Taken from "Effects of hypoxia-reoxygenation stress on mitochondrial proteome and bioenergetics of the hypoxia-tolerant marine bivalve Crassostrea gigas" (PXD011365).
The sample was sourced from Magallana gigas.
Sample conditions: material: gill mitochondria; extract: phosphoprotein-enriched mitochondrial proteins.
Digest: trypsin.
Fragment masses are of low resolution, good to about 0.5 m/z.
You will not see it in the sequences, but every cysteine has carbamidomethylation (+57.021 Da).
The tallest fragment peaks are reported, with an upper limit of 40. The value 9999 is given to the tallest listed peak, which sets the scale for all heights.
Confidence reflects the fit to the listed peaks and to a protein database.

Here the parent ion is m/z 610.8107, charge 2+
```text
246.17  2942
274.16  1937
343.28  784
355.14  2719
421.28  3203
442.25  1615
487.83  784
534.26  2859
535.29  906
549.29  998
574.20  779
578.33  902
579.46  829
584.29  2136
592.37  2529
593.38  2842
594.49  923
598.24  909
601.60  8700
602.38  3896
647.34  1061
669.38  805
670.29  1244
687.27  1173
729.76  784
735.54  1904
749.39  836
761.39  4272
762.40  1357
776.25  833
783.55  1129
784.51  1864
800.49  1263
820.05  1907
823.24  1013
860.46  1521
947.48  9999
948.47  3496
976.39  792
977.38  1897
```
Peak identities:
m/z 246.17: a2
m/z 274.16: b2
m/z 343.28: b3-H2O
m/z 421.28: y3
m/z 442.25: b4-H2O
m/z 534.26: y4
m/z 535.29: y4 isotope
m/z 574.20: b5
m/z 601.60: prec-H2O++
m/z 647.34: y5
m/z 669.38: b6-H2O
m/z 670.29: b6-NH3
m/z 687.27: b6
m/z 761.39: y6
m/z 762.40: y6 isotope
m/z 800.49: b7
m/z 860.46: y7
m/z 947.48: y8
m/z 948.47: y8 isotope
Best candidate: CISVNLICNK - confident, 99%
Modifications: only the fixed ones; Molecular formula: C50H89N15O16S2; Precursor mass error: +1.3 ppm; Matched intensity: 61%; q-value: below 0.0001; Stretches of unproven order: C1-I2, C8-K10